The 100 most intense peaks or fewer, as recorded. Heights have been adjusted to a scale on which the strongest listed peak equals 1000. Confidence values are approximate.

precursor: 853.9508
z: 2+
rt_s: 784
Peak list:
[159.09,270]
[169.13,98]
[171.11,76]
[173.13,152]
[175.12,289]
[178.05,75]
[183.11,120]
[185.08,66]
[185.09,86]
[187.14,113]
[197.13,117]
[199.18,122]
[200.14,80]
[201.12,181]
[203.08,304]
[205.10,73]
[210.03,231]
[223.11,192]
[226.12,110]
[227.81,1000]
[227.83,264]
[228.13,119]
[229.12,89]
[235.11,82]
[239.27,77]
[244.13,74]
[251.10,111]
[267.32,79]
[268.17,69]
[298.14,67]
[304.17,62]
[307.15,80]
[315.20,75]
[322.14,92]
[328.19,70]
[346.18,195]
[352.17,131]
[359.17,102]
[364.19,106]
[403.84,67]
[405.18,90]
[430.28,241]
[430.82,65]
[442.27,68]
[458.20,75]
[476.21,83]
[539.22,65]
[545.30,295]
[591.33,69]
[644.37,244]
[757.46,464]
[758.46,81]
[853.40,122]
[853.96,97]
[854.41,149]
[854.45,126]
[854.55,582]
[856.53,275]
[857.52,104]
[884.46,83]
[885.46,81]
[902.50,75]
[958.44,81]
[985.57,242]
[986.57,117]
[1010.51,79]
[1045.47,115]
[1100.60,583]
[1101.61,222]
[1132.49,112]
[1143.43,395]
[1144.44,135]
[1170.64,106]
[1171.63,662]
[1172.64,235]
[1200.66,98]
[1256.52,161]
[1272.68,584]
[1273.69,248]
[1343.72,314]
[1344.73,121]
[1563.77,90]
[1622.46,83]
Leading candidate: ISYATADEVLVDALAR (99%)
Precursor error: -0.9 ppm
Share of listed intensity explained: 48%
Bond coverage: 12 of 15
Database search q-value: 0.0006
Precursor neutral mass: 1705.887 Da
Ions assigned: 173.13 a2, 175.12 y1, 183.11 b2-H2O, 201.12 b2, 223.11 int. SY-CO, 226.12 int. ATA-H2O, 229.12 int. EV, 235.11 int. YA, 244.13 int. ATA, 251.10 int. SY, 322.14 int. SYA, 328.19 int. LVD, 346.18 b3-H2O, 364.19 b3, 430.28 y4, 545.30 y5, 644.37 y6, 757.46 y7, 758.46 y7+i, 856.53 y8, 985.57 y9, 986.57 y9+i, 1100.60 y10, 1101.61 y10+i, 1171.63 y11, 1172.64 y11+i, 1272.68 y12, 1273.69 y12+i, 1343.72 y13, 1344.73 y13+i

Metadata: The proteins were cleaved with trypsin. Instrument of acquisition: Orbitrap Exploris 240.